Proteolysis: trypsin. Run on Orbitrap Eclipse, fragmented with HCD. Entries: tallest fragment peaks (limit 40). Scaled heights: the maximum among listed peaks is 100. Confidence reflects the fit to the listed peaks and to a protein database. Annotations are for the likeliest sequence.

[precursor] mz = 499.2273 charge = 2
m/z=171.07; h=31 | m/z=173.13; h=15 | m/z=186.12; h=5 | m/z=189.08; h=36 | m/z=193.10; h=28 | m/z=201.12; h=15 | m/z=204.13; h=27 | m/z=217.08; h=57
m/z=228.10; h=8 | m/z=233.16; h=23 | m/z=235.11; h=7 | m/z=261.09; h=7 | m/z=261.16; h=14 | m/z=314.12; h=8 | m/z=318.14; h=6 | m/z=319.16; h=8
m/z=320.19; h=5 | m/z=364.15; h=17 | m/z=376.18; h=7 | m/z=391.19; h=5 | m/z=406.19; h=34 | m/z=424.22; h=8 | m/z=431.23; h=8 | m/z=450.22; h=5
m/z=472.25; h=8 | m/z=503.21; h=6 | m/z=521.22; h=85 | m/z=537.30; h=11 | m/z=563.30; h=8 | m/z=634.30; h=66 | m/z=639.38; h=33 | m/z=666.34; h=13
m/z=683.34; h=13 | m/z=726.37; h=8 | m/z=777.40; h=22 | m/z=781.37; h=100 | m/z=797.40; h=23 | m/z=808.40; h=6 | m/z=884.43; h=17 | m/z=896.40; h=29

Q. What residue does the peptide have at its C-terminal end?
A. Lysine, written K.

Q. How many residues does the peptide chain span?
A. Residues: 9.

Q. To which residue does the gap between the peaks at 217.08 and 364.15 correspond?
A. For a gap of 147.07, the match is phenylalanine (F), with residue mass 147.07.

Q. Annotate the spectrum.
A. 186.12 = y(2)-H2O, 189.08 = a(2), 204.13 = y(2), 217.08 = b(2), 319.16 = y(3), 364.15 = b(3), 376.18 = DFI internal, 391.19 = y(7)^2+, 406.19 = y(4), 503.21 = y(5)-H2O, 521.22 = y(5), 634.30 = y(6), 781.37 = y(7), 896.40 = y(8)

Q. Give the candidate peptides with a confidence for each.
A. TDFIDSDGK
Probability correct: 0.99
Also possible: none
Probable co-eluting peptide: LSAYLESSK [z=2] - 201.12 = b(2), 450.22 = y(4), 563.30 = y(5), 726.37 = y(6), 797.40 = y(7), 884.43 = y(8)